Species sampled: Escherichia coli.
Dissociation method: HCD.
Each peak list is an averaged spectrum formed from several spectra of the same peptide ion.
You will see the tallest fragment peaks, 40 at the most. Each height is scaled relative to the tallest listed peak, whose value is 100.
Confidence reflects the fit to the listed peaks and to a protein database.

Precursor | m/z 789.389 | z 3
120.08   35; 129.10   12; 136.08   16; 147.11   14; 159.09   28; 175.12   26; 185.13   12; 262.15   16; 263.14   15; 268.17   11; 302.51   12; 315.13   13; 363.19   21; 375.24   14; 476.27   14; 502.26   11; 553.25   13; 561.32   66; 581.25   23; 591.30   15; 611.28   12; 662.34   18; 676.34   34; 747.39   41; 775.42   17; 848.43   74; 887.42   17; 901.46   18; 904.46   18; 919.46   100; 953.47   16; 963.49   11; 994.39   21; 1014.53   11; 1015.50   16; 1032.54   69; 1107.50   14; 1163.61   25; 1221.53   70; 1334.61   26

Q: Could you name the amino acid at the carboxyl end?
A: R (arginine).

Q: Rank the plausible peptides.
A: AEWGHPSDNLGGILATADWLSR
Certainty: 0.99
Lower-ranked matches: nothing close

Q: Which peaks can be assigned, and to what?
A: 919.46 y(8); 848.43 y(7); 1221.53 b(12); 1032.54 y(9); 561.32 y(4); 747.39 y(6); 676.34 y(5); 159.09 immonium W; 175.12 y(1); 1334.61 b(13); 581.25 b(5); 994.39 b(9); 901.46 y(8)-18; 262.15 y(2); 1015.50 y(9)-17; 953.47 y(18)-17^2; 1107.50 b(10); 375.24 y(3); 553.25 a(5); 611.28 b(12)^2; 185.13 internal-LA; 1014.53 y(9)-18